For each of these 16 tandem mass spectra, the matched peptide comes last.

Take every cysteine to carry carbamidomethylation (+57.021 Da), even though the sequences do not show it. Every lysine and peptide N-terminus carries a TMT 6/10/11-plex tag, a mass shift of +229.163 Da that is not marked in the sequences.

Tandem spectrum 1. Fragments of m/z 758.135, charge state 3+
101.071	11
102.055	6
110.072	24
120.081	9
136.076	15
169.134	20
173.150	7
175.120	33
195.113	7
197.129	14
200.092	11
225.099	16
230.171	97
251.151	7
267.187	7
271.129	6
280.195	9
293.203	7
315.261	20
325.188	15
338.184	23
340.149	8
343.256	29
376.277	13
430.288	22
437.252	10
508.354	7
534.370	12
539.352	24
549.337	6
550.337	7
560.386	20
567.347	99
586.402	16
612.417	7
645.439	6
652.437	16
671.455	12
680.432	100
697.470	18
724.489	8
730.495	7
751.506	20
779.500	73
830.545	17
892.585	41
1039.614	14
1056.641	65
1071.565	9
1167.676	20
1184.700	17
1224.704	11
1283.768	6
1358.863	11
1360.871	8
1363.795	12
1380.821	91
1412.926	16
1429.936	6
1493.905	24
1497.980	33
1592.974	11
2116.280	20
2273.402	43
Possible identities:
1. ISHLVLPVQPENALKR	confident, 99%
Calculated monoisotopic mass: 2271.3833 Da; Bonds covered: 11 of 15
Identified fragments: 175.120 = y(1); 830.545 = y(5); 1056.641 = y(7); 1184.700 = y(8); 1283.768 = y(9); 1380.821 = y(10); 1493.905 = y(11); 1592.974 = y(12); 343.256 = b(1); 430.288 = b(2); 567.347 = b(3); 680.432 = b(4); 779.500 = b(5); 892.585 = b(6); 1039.614 = y(7)-NH3; 1167.676 = y(8)-NH3; 1363.795 = y(10)-NH3; 549.337 = b(3)-H2O; 315.261 = a(1); 539.352 = a(3); 652.437 = a(4); 751.506 = a(5); 169.134 = int PV-CO; 197.129 = int PV; 225.099 = int SH; 251.151 = int HL; 325.188 = int PVQ; 338.184 = int SHL; 437.252 = int SHLV; 101.071 = Imm-Q; 102.055 = Imm-E; 110.072 = Imm-H; 230.171 = intact tag

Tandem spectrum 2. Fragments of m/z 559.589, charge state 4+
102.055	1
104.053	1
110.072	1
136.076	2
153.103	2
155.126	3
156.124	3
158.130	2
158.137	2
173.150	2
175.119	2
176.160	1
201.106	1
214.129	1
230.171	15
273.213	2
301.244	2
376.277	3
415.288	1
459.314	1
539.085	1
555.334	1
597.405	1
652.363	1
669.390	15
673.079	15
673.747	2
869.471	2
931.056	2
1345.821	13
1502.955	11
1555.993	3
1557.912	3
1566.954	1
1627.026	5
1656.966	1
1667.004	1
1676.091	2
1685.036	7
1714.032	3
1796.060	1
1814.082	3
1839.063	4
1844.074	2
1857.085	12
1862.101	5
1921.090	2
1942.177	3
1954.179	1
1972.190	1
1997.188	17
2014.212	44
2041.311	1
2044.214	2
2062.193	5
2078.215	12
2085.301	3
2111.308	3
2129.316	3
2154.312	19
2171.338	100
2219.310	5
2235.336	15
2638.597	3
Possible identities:
1. ARPDAEKKEM[+15.9949]K	fairly confident, 90%
Calculated monoisotopic mass: 2234.3228 Da; Bonds covered: 3 of 10
Identified fragments: 376.277 = y(1); 1566.954 = y(7); 669.390 = b(4); 869.471 = b(6); 459.314 = y(2)-CH4SO; 1502.955 = y(7)-CH4SO; 1796.060 = b(10)-CH4SO; 273.213 = a(1); 555.334 = parent-NH3(4+); 2235.336 = parent; 102.055 = Imm-E; 104.053 = Imm-M; 230.171 = intact tag

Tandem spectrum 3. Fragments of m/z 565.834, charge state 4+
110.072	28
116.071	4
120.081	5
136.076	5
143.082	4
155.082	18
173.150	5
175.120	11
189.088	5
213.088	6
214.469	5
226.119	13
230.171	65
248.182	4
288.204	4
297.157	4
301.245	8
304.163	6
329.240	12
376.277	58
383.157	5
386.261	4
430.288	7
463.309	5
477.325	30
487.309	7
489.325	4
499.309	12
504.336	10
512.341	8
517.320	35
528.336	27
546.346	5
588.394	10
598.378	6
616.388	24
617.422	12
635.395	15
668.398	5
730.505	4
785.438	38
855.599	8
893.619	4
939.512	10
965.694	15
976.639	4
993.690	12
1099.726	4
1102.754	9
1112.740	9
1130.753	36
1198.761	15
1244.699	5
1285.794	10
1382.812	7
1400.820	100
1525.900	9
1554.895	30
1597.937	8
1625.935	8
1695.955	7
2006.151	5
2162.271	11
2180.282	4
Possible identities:
1. VTSVPGKASDPGAASTK	confident, 99%
Calculated monoisotopic mass: 2259.3043 Da; Bonds covered: 11 of 16
Identified fragments: 376.277 = y(1); 477.325 = y(2); 635.395 = y(4); 329.240 = b(1); 430.288 = b(2); 517.320 = b(3); 616.388 = b(4); 1198.761 = b(8); 1285.794 = b(9); 1400.820 = b(10); 1554.895 = b(12); 1625.935 = b(13); 546.346 = y(3)-H2O; 499.309 = b(3)-H2O; 598.378 = b(4)-H2O; 1382.812 = b(10)-H2O; 301.245 = a(1); 489.325 = a(3); 588.394 = a(4); 1597.937 = a(13); 143.082 = int AA; 155.082 = int PG; 189.088 = int TS; 213.088 = int DP; 226.119 = int PGA; 297.157 = int PGAA; 512.341 = int PGK; 785.438 = int PGKASD; 230.171 = intact tag

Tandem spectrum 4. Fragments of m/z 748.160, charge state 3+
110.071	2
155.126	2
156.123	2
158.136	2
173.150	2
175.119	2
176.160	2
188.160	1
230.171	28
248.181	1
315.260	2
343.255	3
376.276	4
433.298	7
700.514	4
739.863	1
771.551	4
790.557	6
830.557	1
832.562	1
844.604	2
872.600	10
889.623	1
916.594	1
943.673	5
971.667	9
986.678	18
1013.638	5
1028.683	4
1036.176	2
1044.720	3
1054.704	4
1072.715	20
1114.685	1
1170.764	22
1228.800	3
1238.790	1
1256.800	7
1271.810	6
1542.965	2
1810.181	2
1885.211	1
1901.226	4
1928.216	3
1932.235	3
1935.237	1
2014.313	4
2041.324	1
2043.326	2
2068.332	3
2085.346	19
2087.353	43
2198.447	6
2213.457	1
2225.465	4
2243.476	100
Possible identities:
1. LKATVTPSPVKGK	confident, 99%
Calculated monoisotopic mass: 2241.4596 Da; Bonds covered: 11 of 12
Identified fragments: 376.276 = y(1); 433.298 = y(2); 790.557 = y(3); 889.623 = y(4); 986.678 = y(5); 1170.764 = y(7); 1271.810 = y(8); 1542.965 = y(11); 343.255 = b(1); 700.514 = b(2); 771.551 = b(3); 872.600 = b(4); 971.667 = b(5); 1072.715 = b(6); 1256.800 = b(8); 1810.181 = b(11); 1054.704 = b(6)-H2O; 1238.790 = b(8)-H2O; 315.260 = a(1); 844.604 = a(4); 943.673 = a(5); 1044.720 = a(6); 1228.800 = a(8); 230.171 = intact tag

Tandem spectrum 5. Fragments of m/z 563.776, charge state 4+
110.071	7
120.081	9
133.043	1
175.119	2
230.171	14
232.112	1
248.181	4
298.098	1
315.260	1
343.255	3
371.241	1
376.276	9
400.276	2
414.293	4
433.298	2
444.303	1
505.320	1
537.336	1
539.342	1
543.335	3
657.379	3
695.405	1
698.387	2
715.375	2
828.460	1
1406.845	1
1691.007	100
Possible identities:
1. LAENFCVCHLATGDM[+15.9949]LR	fairly confident, 90%
Calculated monoisotopic mass: 2251.0751 Da; Bonds covered: 5 of 16
Identified fragments: 175.119 = y(1); 343.255 = b(1); 414.293 = b(2); 543.335 = b(3); 657.379 = b(4); 371.241 = y(3)-CH4SO; 715.375 = y(7)-CH4SO; 828.460 = y(8)-CH4SO; 315.260 = a(1); 110.071 = Imm-H; 120.081 = Imm-F; 133.043 = Imm-C(cam); 230.171 = intact tag

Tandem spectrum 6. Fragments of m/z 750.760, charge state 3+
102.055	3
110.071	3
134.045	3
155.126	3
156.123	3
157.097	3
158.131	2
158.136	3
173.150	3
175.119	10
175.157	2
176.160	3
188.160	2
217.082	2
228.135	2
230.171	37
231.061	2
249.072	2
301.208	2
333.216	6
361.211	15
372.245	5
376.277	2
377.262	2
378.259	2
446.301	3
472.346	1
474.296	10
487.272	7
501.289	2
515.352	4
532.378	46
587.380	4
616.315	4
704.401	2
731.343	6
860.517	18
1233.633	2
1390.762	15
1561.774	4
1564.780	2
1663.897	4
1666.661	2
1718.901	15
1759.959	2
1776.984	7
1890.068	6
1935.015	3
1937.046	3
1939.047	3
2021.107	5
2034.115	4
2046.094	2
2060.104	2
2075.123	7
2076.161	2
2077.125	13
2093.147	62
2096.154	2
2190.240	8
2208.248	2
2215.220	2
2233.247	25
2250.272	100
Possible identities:
1. MILGNKCDVNDKR	confident, 99%
Calculated monoisotopic mass: 2249.2593 Da; Bonds covered: 6 of 12
Identified fragments: 175.119 = y(1); 532.378 = y(2); 860.517 = y(5); 1663.897 = y(10); 1776.984 = y(11); 1890.068 = y(12); 361.211 = b(1); 474.296 = b(2); 587.380 = b(3); 1390.762 = b(8); 1718.901 = b(11); 2076.161 = b(12); 515.352 = y(2)-NH3; 1759.959 = y(11)-NH3; 333.216 = a(1); 446.301 = a(2); 2250.272 = parent; 230.171 = intact tag

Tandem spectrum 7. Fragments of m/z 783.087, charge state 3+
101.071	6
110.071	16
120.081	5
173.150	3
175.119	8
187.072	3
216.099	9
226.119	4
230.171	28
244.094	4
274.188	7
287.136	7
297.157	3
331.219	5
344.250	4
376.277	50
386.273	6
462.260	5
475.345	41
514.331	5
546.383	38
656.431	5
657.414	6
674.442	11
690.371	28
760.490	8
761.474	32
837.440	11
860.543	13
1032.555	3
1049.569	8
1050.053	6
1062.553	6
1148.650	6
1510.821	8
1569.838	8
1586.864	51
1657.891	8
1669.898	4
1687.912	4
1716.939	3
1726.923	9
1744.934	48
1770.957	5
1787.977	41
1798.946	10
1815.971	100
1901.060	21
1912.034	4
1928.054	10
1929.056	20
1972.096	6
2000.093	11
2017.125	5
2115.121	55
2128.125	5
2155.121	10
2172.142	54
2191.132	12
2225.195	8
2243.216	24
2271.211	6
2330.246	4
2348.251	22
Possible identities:
1. TMLDFPQHVSSDKEVR	fairly confident, 90%
Calculated monoisotopic mass: 2346.2408 Da; Bonds covered: 9 of 15
Identified fragments: 175.119 = y(1); 274.188 = y(2); 760.490 = y(4); 1148.650 = y(8); 1510.821 = y(11); 1657.891 = y(12); 331.219 = b(1); 462.260 = b(2); 690.371 = b(4); 837.440 = b(5); 1062.553 = b(7); 1032.555 = y(7)-NH3; 2155.121 = b(15)-H2O; 101.071 = Imm-Q; 110.071 = Imm-H; 120.081 = Imm-F; 230.171 = intact tag

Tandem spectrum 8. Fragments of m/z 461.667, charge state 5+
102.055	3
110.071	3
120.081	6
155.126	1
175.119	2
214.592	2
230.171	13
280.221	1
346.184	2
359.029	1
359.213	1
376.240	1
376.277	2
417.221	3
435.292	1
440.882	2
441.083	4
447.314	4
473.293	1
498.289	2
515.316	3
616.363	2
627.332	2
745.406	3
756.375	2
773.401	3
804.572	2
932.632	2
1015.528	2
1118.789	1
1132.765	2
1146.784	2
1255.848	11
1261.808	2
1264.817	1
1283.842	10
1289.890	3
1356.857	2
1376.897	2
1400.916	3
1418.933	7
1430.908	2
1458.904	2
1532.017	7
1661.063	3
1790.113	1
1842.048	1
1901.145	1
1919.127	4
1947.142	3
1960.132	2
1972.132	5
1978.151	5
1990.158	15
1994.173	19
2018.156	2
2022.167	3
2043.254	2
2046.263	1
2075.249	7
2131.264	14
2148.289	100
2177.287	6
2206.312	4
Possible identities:
1. KKTTHFVEGGDAGNR	fairly confident, 90%
Calculated monoisotopic mass: 2303.2955 Da; Bonds covered: 6 of 14
Identified fragments: 175.119 = y(1); 346.184 = y(3); 417.221 = y(4); 1146.784 = b(4); 1283.842 = b(5); 1430.908 = b(6); 1118.789 = a(4); 1255.848 = a(5); 102.055 = Imm-E; 110.071 = Imm-H; 120.081 = Imm-F; 230.171 = intact tag

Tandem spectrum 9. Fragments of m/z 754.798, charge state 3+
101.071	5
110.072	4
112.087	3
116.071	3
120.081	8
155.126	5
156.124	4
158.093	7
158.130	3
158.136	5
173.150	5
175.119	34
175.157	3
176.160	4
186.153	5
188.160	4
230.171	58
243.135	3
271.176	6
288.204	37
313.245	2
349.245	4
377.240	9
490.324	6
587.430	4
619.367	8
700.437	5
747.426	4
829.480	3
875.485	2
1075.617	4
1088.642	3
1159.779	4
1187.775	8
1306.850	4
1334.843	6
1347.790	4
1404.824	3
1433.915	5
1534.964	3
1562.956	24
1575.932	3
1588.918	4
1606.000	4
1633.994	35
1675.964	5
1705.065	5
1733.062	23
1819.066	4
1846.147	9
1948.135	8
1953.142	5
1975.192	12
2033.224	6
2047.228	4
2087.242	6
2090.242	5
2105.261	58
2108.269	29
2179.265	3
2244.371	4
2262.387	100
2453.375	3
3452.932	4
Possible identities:
1. KGGKEFVEAVLELR	confident, 99%
Calculated monoisotopic mass: 2261.3716 Da; Bonds covered: 10 of 13
Identified fragments: 175.119 = y(1); 288.204 = y(2); 700.437 = y(6); 829.480 = y(7); 1075.617 = y(9); 1675.964 = y(13); 587.430 = b(1); 1187.775 = b(5); 1334.843 = b(6); 1433.915 = b(7); 1562.956 = b(8); 1633.994 = b(9); 1733.062 = b(10); 1846.147 = b(11); 1975.192 = b(12); 158.093 = y(1)-NH3; 271.176 = y(2)-NH3; 1159.779 = a(5); 1306.850 = a(6); 1534.964 = a(8); 1606.000 = a(9); 1705.065 = a(10); 2262.387 = parent; 112.087 = Imm-R-NH3; 120.081 = Imm-F; 230.171 = intact tag

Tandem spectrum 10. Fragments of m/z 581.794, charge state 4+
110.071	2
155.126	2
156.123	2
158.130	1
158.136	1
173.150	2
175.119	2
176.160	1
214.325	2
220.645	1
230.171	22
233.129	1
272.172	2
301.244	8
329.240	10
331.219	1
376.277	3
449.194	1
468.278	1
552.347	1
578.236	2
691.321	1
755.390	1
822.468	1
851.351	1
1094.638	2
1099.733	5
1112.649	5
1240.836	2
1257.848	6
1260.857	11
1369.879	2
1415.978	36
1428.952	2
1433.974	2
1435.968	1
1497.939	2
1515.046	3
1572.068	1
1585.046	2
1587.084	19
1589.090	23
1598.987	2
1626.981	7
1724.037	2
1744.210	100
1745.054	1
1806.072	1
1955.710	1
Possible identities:
1. THTGEKPYTCLECNR	fairly confident, 90%
Calculated monoisotopic mass: 2323.1455 Da; Bonds covered: 9 of 14
Identified fragments: 175.119 = y(1); 449.194 = y(3); 578.236 = y(4); 691.321 = y(5); 851.351 = y(6); 331.219 = b(1); 468.278 = b(2); 755.390 = b(5); 1112.649 = b(6); 1094.638 = b(6)-H2O; 110.071 = Imm-H; 230.171 = intact tag

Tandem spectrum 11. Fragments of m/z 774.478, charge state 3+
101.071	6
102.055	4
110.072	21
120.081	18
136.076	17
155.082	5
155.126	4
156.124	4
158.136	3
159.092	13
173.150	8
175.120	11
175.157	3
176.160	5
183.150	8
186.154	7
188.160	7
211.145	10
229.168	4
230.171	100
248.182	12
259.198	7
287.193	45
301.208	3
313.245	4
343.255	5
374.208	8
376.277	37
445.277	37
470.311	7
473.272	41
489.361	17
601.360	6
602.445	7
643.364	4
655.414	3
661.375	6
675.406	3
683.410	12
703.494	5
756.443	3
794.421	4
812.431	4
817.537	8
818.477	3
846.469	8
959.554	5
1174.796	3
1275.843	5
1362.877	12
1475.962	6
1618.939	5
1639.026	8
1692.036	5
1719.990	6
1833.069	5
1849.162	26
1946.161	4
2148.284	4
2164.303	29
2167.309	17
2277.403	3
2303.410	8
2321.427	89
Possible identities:
1. GWPLYLSTKNTILK	confident, 99%
Calculated monoisotopic mass: 2320.4127 Da; Bonds covered: 12 of 13
Identified fragments: 376.277 = y(1); 489.361 = y(2); 602.445 = y(3); 703.494 = y(4); 817.537 = y(5); 1174.796 = y(6); 1275.843 = y(7); 1362.877 = y(8); 1475.962 = y(9); 1639.026 = y(10); 1849.162 = y(12); 287.193 = b(1); 473.272 = b(2); 683.410 = b(4); 846.469 = b(5); 959.554 = b(6); 1618.939 = b(10); 1719.990 = b(11); 1833.069 = b(12); 1946.161 = b(13); 259.198 = a(1); 445.277 = a(2); 655.414 = a(4); 818.477 = a(5); 2321.427 = parent; 183.150 = int PL-CO; 211.145 = int PL; 374.208 = int PLY; 136.076 = Imm-Y; 159.092 = Imm-W; 230.171 = intact tag

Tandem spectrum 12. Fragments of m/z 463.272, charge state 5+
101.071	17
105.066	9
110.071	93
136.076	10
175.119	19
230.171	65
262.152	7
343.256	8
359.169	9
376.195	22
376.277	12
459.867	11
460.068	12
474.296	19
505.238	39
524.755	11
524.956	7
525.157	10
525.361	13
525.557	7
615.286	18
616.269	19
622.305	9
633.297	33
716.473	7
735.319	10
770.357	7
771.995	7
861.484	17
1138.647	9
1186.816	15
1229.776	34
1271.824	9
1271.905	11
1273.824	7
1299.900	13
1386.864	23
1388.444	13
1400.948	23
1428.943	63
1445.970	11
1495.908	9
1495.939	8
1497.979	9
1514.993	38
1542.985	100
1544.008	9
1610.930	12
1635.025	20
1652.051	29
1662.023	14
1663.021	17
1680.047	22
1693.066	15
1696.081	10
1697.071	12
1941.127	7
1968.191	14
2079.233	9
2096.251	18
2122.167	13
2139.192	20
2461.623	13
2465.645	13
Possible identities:
1. KELKLENHQENSR	confident, 99%
Calculated monoisotopic mass: 2311.3217 Da; Bonds covered: 10 of 12
Identified fragments: 175.119 = y(1); 262.152 = y(2); 376.195 = y(3); 505.238 = y(4); 633.297 = y(5); 770.357 = y(6); 716.473 = b(2); 1186.816 = b(4); 1299.900 = b(5); 1428.943 = b(6); 1542.985 = b(7); 771.995 = b(7)(2+); 1680.047 = b(8); 359.169 = y(3)-NH3; 615.286 = y(5)-H2O; 616.269 = y(5)-NH3; 1662.023 = b(8)-H2O; 1663.021 = b(8)-NH3; 1271.905 = a(5); 1400.948 = a(6); 1514.993 = a(7); 1652.051 = a(8); 459.867 = parent-NH3(5+); 101.071 = Imm-Q; 110.071 = Imm-H; 230.171 = intact tag; 460.068 = parent-NH3(5+) M+1

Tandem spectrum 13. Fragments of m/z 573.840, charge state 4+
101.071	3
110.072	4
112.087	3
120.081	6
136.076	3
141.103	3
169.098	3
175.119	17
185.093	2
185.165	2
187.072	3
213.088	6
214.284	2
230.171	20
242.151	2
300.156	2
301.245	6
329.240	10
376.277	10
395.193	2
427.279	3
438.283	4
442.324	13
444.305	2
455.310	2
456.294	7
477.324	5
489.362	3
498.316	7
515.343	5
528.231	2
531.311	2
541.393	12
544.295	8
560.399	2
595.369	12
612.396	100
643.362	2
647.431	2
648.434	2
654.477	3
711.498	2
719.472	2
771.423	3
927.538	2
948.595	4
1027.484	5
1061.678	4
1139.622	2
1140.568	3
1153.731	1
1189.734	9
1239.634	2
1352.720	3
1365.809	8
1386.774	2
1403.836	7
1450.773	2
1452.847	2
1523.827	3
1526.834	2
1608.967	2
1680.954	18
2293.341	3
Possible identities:
1. VLVIGATNRPDSLDPALRR	confident, 99%
Calculated monoisotopic mass: 2291.3277 Da; Bonds covered: 12 of 18
Identified fragments: 175.119 = y(1); 444.305 = y(3); 515.343 = y(4); 612.396 = y(5); 927.538 = y(8); 1139.622 = y(10); 329.240 = b(1); 442.324 = b(2); 541.393 = b(3); 654.477 = b(4); 711.498 = b(5); 1153.731 = b(9); 1365.809 = b(11); 1452.847 = b(12); 1680.954 = b(14); 427.279 = y(3)-NH3; 498.316 = y(4)-NH3; 595.369 = y(5)-NH3; 301.245 = a(1); 141.103 = int PA-CO; 169.098 = int PA; 185.093 = int PD-CO; 213.088 = int PD; 242.151 = int IGA; 438.283 = int PALR; 528.231 = int PDSLD; 112.087 = Imm-R-NH3; 230.171 = intact tag

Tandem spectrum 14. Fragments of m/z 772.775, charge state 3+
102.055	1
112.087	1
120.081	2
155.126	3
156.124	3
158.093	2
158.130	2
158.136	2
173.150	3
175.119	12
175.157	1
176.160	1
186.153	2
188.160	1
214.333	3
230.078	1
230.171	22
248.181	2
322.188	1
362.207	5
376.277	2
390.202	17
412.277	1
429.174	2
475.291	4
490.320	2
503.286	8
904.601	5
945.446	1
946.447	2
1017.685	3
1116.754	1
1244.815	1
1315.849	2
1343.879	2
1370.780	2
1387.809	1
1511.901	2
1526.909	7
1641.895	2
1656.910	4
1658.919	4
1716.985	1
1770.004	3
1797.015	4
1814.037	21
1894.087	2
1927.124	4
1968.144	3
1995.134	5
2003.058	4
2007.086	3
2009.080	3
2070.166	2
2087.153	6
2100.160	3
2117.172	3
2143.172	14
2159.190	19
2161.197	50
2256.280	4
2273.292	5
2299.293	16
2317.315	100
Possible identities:
1. CLPGKKGGYTSGTFR	confident, 99%
Calculated monoisotopic mass: 2315.3029 Da; Bonds covered: 7 of 14
Identified fragments: 175.119 = y(1); 322.188 = y(2); 945.446 = y(9); 1716.985 = y(12); 1814.037 = y(13); 1927.124 = y(14); 390.202 = b(1); 503.286 = b(2); 1894.087 = b(12); 1995.134 = b(13); 158.093 = y(1)-NH3; 1797.015 = y(13)-NH3; 362.207 = a(1); 475.291 = a(2); 112.087 = Imm-R-NH3; 120.081 = Imm-F; 230.171 = intact tag

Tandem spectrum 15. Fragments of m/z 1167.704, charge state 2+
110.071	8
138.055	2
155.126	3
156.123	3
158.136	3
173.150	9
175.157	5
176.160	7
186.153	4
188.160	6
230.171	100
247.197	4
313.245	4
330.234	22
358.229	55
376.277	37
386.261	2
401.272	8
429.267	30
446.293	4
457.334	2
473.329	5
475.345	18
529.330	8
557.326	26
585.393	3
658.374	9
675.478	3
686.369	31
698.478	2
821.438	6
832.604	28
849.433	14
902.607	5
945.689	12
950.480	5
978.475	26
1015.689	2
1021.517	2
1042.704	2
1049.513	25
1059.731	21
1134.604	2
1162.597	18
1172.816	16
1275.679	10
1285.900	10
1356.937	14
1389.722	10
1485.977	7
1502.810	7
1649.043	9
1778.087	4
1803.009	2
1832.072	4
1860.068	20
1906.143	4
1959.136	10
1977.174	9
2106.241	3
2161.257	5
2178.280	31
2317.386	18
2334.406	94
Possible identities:
1. QAQEYEALLNIKVK	confident, 99%
Calculated monoisotopic mass: 2333.3927 Da; Bonds covered: 13 of 13
Identified fragments: 376.277 = y(1); 475.345 = y(2); 832.604 = y(3); 945.689 = y(4); 1059.731 = y(5); 1172.816 = y(6); 1285.900 = y(7); 1356.937 = y(8); 1485.977 = y(9); 1649.043 = y(10); 1778.087 = y(11); 1906.143 = y(12); 1977.174 = y(13); 358.229 = b(1); 429.267 = b(2); 557.326 = b(3); 686.369 = b(4); 849.433 = b(5); 978.475 = b(6); 1049.513 = b(7); 1162.597 = b(8); 1275.679 = b(9); 1389.722 = b(10); 1502.810 = b(11); 1860.068 = b(12); 1959.136 = b(13); 457.334 = y(2)-H2O; 1042.704 = y(5)-NH3; 330.234 = a(1); 401.272 = a(2); 529.330 = a(3); 658.374 = a(4); 821.438 = a(5); 950.480 = a(6); 1021.517 = a(7); 1134.604 = a(8); 1832.072 = a(12); 2334.406 = parent; 585.393 = int NIK; 698.478 = int LNIK; 230.171 = intact tag

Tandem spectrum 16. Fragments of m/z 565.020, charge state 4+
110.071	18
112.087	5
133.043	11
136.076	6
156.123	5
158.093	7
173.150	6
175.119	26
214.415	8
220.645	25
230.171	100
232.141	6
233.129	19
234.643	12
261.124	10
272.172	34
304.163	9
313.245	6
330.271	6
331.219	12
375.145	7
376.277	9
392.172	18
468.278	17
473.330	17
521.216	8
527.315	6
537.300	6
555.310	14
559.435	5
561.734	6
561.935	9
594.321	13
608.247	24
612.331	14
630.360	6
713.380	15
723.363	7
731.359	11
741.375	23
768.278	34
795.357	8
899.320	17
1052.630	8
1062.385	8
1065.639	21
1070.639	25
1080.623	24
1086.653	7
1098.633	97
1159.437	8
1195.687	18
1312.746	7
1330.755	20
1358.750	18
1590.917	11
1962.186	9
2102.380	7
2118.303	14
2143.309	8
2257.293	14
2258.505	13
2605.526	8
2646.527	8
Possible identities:
1. THSGEKPYMCSECGR	confident, 99%
Calculated monoisotopic mass: 2256.0491 Da; Bonds covered: 14 of 14
Identified fragments: 175.119 = y(1); 232.141 = y(2); 392.172 = y(3); 521.216 = y(4); 608.247 = y(5); 768.278 = y(6); 899.320 = y(7); 1062.385 = y(8); 1159.437 = y(9); 331.219 = b(1); 468.278 = b(2); 234.643 = b(2)(2+); 555.310 = b(3); 612.331 = b(4); 741.375 = b(5); 1098.633 = b(6); 1195.687 = b(7); 1358.750 = b(8); 158.093 = y(1)-NH3; 375.145 = y(3)-NH3; 537.300 = b(3)-H2O; 594.321 = b(4)-H2O; 723.363 = b(5)-H2O; 1080.623 = b(6)-H2O; 527.315 = a(3); 713.380 = a(5); 1070.639 = a(6); 1330.755 = a(8); 233.129 = int PY-CO; 261.124 = int PY; 110.071 = Imm-H; 112.087 = Imm-R-NH3; 133.043 = Imm-C(cam); 136.076 = Imm-Y; 230.171 = intact tag

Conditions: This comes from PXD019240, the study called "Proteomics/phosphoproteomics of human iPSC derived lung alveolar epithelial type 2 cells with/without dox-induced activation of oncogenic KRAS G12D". The sample originates from Homo sapiens. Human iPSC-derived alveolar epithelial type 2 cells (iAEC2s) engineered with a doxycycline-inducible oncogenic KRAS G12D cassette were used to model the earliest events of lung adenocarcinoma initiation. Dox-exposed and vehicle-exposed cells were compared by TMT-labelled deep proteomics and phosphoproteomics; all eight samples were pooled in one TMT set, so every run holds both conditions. Enzyme: trypsin. MS used: Q Exactive HF-X. Fragment m/z values are singly charged equivalents where a charge could be assigned, and as recorded otherwise.